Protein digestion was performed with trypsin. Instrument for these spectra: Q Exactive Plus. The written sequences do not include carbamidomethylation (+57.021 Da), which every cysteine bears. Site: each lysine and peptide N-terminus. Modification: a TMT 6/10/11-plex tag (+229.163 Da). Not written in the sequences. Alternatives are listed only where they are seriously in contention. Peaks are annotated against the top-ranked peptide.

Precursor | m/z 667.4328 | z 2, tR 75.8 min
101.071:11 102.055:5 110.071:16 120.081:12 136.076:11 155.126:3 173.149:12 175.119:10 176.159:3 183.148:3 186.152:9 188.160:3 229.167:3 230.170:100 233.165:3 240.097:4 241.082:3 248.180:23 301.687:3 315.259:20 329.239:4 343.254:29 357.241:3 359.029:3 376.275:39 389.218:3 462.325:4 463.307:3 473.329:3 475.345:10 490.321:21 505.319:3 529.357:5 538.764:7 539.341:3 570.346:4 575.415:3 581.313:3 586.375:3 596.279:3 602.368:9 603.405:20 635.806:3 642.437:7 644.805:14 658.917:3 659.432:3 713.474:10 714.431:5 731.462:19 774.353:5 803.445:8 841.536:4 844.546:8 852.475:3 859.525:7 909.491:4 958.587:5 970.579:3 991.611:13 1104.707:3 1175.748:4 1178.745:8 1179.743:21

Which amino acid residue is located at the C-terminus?
Lysine, i.e. K.

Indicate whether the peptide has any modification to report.
None to report.

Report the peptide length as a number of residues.
It contains 7 residues.

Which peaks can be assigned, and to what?
y1+ +K at 376.275, y2+ +V at 475.345, y5+ +IQQ at 844.546, y6+ +F at 991.611, b1+ +I at 343.254, b2+ +F at 490.321, b3+ +I at 603.405, b4+ +Q at 731.462, b5+ +Q at 859.525, b6+ +V at 958.587, y3-NH3+ at 586.375, b4-NH3+ at 714.431, a1+ at 315.259, a2+ at 462.325, a3+ at 575.415, precursor-NH3++ at 658.917, FIQ internal at 389.218, Q immonium at 101.071, F immonium at 120.081, whole tag at 230.170

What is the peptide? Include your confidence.
* IFIQQVK	99%
Probably mixed in: VLSLAQEQVGGSPEK (3+), giving y2+ at 505.319, b3+ at 529.357, y3+ at 602.368, b4+ at 642.437, b5+ at 713.474, y6+ at 803.445, b6+ at 841.536, b7+ at 970.579